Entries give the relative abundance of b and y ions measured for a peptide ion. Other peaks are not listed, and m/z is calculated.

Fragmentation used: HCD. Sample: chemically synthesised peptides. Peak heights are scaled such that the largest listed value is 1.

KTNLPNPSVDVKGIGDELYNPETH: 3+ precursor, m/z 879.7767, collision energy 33
- 156.077;1.00 y1
- 230.150;0.06 b2
- 257.124;0.61 y2
- 344.193;0.07 b3
- 386.167;0.05 y3
- 426.732;0.02 b8 2+
- 457.277;0.29 b4
- 483.220;0.82 y4
- 533.780;0.02 b10 2+
- 554.330;0.04 b5
- 597.263;0.22 y5
- 668.373;0.24 b6
- 675.872;0.10 b13 2+
- 732.414;0.02 b14 2+
- 736.854;0.06 y13 2+
- 760.326;0.12 y6
- 765.425;0.01 b7
- 786.389;0.04 y14 2+
- 818.439;0.04 b16 2+
- 843.902;0.01 y15 2+
- 852.457;0.04 b8
- 873.410;0.05 y7
- 882.960;0.03 b17 2+
- 939.502;0.04 b18 2+
- 985.479;0.08 y18 2+
- 1002.453;0.05 y8
- 1021.034;0.02 b19 2+
- 1066.553;0.20 b10
- 1078.055;0.04 b20 2+
- 1091.027;0.08 y20 2+
- 1117.480;0.03 y9
- 1147.569;0.02 y21 2+
- 1165.621;0.10 b11
- 1174.501;0.13 y10
- 1204.590;0.02 y22 2+
- 1287.585;0.03 y11
- 1293.716;0.02 b12
- 1344.607;0.09 y12
- 1472.702;0.02 y13

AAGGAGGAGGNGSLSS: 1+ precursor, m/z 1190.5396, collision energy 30
- 193.082;0.18 y2
- 257.124;0.33 b4
- 385.183;0.24 b6
- 442.204;1.00 b7
- 513.242;0.51 b8
- 570.263;0.32 b9
- 627.284;0.33 b10
- 678.305;0.56 y8
- 741.327;0.72 b11
- 749.342;0.30 y9
- 798.349;0.45 b12
- 806.364;0.27 y10
- 863.385;0.54 y11
- 885.381;0.28 b13
- 934.422;0.26 y12
- 1048.465;0.36 y14

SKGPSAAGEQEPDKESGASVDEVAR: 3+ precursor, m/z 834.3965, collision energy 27
- 175.119;0.04 y1
- 216.134;0.45 b2
- 246.156;0.02 y2
- 273.156;0.08 b3
- 345.224;0.03 y3
- 457.241;0.02 b5
- 474.267;0.13 y4
- 521.744;0.01 b11 2+
- 528.278;0.06 b6
- 570.270;0.01 b12 2+
- 589.294;0.05 y5
- 599.315;0.07 b7
- 624.315;0.13 y12 2+
- 627.784;0.01 b13 2+
- 656.336;0.01 b8
- 681.828;0.01 y13 2+
- 688.362;0.04 y6
- 691.831;0.05 b14 2+
- 730.355;0.33 y14 2+
- 756.352;0.21 b15 2+
- 775.394;0.13 y7
- 785.379;0.05 b9
- 794.876;0.04 y15 2+
- 799.868;0.10 b16 2+
- 828.379;0.37 b17 2+
- 846.432;0.06 y8
- 858.905;0.08 y16 2+
- 863.898;0.07 b18 2+
- 903.453;0.13 y9
- 907.414;0.02 b19 2+
- 913.437;0.03 b10
- 923.427;0.03 y17 2+
- 951.937;0.20 y18 2+
- 956.948;0.02 b20 2+
- 987.456;0.23 y19 2+
- 990.485;0.22 y10
- 1014.461;0.07 b21 2+
- 1022.975;0.09 y20 2+
- 1042.480;0.17 b11
- 1066.491;0.06 y21 2+
- 1078.983;0.02 b22 2+
- 1115.017;0.27 y22 2+
- 1119.528;0.12 y11
- 1128.517;0.02 b23 2+
- 1143.528;1.00 y23 2+
- 1247.623;0.03 y12
- 1254.560;0.04 b13
- 1362.650;0.01 y13
- 1459.702;0.05 y14
- 1588.745;0.01 y15
- 1716.803;0.01 y16

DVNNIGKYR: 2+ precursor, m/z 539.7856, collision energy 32
- 175.119;0.38 y1
- 215.103;0.28 b2
- 329.146;0.13 b3
- 338.182;0.20 y2
- 375.716;0.06 y6 2+
- 432.738;0.24 y7 2+
- 443.188;0.19 b4
- 466.277;0.08 y3
- 482.272;0.11 y8 2+
- 523.299;1.00 y4
- 556.273;0.05 b5
- 636.383;0.32 y5
- 750.426;0.32 y6
- 864.469;0.53 y7

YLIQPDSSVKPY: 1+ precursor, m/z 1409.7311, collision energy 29
- 277.155;0.53 b2
- 279.134;0.19 y2
- 390.239;0.29 b3
- 407.229;0.40 y3
- 506.297;0.05 y4
- 518.297;0.45 b4
- 593.329;0.07 y5
- 615.350;0.04 b5
- 680.361;0.35 y6
- 730.377;0.07 b6
- 795.388;0.01 y7
- 817.409;0.14 b7
- 892.441;1.00 y8
- 904.441;0.26 b8
- 1003.509;0.57 b9
- 1020.500;0.10 y9
- 1131.604;0.43 b10
- 1133.584;0.10 y10
- 1228.657;0.12 b11
- 1246.668;0.05 y11

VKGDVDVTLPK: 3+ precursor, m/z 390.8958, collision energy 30
- 147.113;0.13 y1
- 200.613;0.04 b4 2+
- 228.171;0.07 b2
- 229.652;0.01 y4 2+
- 244.166;1.00 y2
- 279.186;0.01 y5 2+
- 307.661;0.04 b6 2+
- 357.250;0.13 y3
- 400.219;0.19 b4
- 458.297;0.29 y4
- 499.287;0.06 b5
- 557.366;0.09 y5
- 614.314;0.35 b6
- 672.393;0.04 y6
- 713.383;0.03 b7

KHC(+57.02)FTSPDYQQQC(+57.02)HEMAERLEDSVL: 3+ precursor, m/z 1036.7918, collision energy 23
- 266.161;0.99 b2
- 426.192;0.38 b3
- 573.260;0.24 b4
- 674.308;0.21 b5
- 696.804;0.21 b11 2+
- 714.843;0.20 y12 2+
- 760.833;0.29 b12 2+
- 761.340;0.40 b6
- 794.858;0.13 y13 2+
- 831.457;0.22 y7
- 840.848;0.16 b13 2+
- 909.378;0.25 b14 2+
- 973.420;0.48 b8
- 973.899;0.58 b15 2+
- 1039.419;0.30 b16 2+
- 1068.478;1.00 y17 2+
- 1139.459;0.22 b18 2+
- 1162.577;0.33 y10
- 1174.518;0.65 y19 2+
- 1218.034;0.54 y20 2+
- 1268.558;0.29 y21 2+
- 1342.092;0.47 y22 2+

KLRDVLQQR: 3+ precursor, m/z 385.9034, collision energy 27
- 175.119;0.06 y1
- 216.122;0.01 y3 2+
- 257.161;0.06 b4 2+
- 272.664;0.02 y4 2+
- 303.178;0.14 y2
- 306.695;0.03 b5 2+
- 363.237;0.06 b6 2+
- 427.266;0.01 b7 2+
- 431.236;0.43 y3
- 457.762;0.12 y7 2+
- 513.314;0.04 b4
- 514.304;1.00 y8 2+
- 544.320;0.13 y4
- 612.383;0.05 b5
- 643.389;0.09 y5
- 725.467;0.03 b6
- 758.416;0.02 y6
- 853.525;0.01 b7

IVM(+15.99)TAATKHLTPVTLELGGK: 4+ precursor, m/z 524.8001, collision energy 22
- 147.113;0.19 y1
- 213.160;0.27 b2
- 261.156;0.37 y3
- 308.687;0.26 y6 2+
- 374.240;0.38 y4
- 395.222;0.23 b11 3+
- 427.573;0.21 b12 3+
- 457.271;0.76 y9 2+
- 460.595;0.28 b13 3+
- 494.278;0.43 b14 3+
- 503.282;1.00 y5
- 592.329;0.63 b11 2+
- 616.366;0.53 y6
- 628.680;0.32 y18 3+
- 690.389;0.49 b13 2+
- 704.365;0.18 b7
- 717.414;0.51 y7
- 740.913;0.61 b14 2+
- 797.455;0.23 b15 2+
- 861.977;0.30 b16 2+

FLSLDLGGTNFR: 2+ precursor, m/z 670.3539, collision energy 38
- 175.119;0.60 y1
- 261.160;0.52 b2
- 348.192;0.24 b3
- 594.299;0.27 y5
- 651.321;1.00 y6
- 764.405;0.75 y7
- 879.432;0.85 y8
- 992.516;0.26 y9
- 1079.548;0.89 y10

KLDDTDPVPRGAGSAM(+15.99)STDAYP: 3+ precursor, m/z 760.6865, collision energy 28
- 116.071;0.95 y1
- 279.134;0.24 y2
- 357.213;0.06 b3
- 393.187;0.07 b7 2+
- 472.240;0.08 b4
- 688.315;0.32 b6
- 705.355;0.08 b14 2+
- 740.873;0.31 b15 2+
- 785.368;0.06 b7
- 814.391;0.42 b16 2+
- 857.907;0.12 b17 2+
- 884.436;0.05 b8
- 908.431;0.07 b18 2+
- 965.944;0.42 b19 2+
- 1001.463;1.00 b20 2+
- 1082.994;0.36 b21 2+

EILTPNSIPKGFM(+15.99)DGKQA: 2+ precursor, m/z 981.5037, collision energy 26
- 218.114;0.07 y2
- 243.134;0.26 b2
- 356.218;0.26 b3
- 403.230;0.19 y4
- 457.266;0.36 b4
- 518.257;0.06 y5
- 753.375;1.00 y14 2+
- 755.393;0.08 b7
- 803.898;0.50 y15 2+
- 860.440;0.24 y16 2+
- 868.477;0.17 b8
- 869.382;0.11 y8
- 872.951;0.13 b16 2+
- 936.980;0.26 b17 2+
- 1094.530;0.87 y10
- 1207.614;0.10 y11
- 1294.646;0.08 y12
- 1505.742;0.45 y14
- 1606.789;0.06 y15

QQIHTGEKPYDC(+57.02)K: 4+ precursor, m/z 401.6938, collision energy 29
- 147.113;0.42 y1
- 307.143;1.00 y2
- 341.647;0.74 y5 2+
- 366.503;0.23 y9 3+
- 397.693;0.69 b7 2+
- 412.189;0.75 y10 3+
- 449.884;0.53 y11 3+
- 486.554;0.17 b12 3+
- 498.726;0.41 y8 2+
- 549.250;0.76 y9 2+
- 585.234;0.35 y4
- 682.286;0.83 y5